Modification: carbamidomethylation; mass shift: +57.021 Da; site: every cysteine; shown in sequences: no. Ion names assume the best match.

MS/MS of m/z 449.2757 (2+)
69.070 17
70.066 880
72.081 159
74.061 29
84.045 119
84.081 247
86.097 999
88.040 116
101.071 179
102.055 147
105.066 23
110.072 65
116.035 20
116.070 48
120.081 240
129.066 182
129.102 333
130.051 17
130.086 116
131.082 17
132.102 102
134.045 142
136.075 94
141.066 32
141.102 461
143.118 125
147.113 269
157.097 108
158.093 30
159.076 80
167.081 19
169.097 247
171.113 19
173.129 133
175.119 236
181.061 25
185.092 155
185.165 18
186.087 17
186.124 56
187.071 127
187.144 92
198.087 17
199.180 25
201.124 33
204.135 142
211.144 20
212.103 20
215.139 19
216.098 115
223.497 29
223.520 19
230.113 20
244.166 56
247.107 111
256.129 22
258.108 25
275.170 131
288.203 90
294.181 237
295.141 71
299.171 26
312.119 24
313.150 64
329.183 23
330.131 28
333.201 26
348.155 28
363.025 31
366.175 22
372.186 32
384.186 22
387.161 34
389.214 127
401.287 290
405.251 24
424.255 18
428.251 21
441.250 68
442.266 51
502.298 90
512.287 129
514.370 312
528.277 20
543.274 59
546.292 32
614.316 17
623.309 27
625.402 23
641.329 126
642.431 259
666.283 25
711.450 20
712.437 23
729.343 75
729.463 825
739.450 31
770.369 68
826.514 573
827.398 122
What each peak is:
- 175.119: y1+ +R
- 288.203: y2+ +L
- 401.287: y3+ +L
- 514.370: y4+ +I
- 642.431: y5+ +Q
- 729.463: y6+ +S
- 826.514: y7+ +P
- 169.097: b2+ +AP
- 256.129: b3+ +S
- 384.186: b4+ +Q
- 158.093: y1-NH3+
- 625.402: y5-NH3+
- 711.450: y6-H2O+
- 712.437: y6-NH3+
- 405.251: y7-NH3++
- 366.175: b4-H2O+
- 141.102: a2+
- 157.097: PS-CO internal
- 167.081: PS-H2O internal
- 185.092: PS internal
- 198.087: SQ-H2O internal
- 216.098: SQ internal
- 295.141: PSQ-H2O internal
- 313.150: PSQ internal
- 329.183: SQI internal
- 442.266: SQIL internal
- 70.066: immonium P
- 84.045: immonium Q-NH3
- 86.097: immonium L/I
- 101.071: immonium Q
Interpretation: APSQILLR
Assignment confidence: 0.90
Mods: none | Elemental formula: C40H72N12O11 | Calculated monoisotopic mass: 896.5444 Da | Precursor error: -8.4 ppm | Explained intensity: 54% | Bond coverage: 7 of 7 | Source protein: NADP-dependent oxidoreductase domain-containing protein (BJF96_g1088, A0A2J8CTC6) | Position in protein: 254-261 | Order taken from the database: none

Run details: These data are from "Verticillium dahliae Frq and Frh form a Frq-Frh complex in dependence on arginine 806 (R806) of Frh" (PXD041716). Derived from Verticillium dahliae JR2. Conditions of this sample: strain: JR2; material: mycelium; medium: simulated xylem medium; time: 2 days; extract: GFP pull-down eluate. Protein digestion was performed with trypsin. Acquisition was done on Q Exactive HF. Peaks come from MaxQuant's processed lists, in which most multiply charged fragments are given as 1+.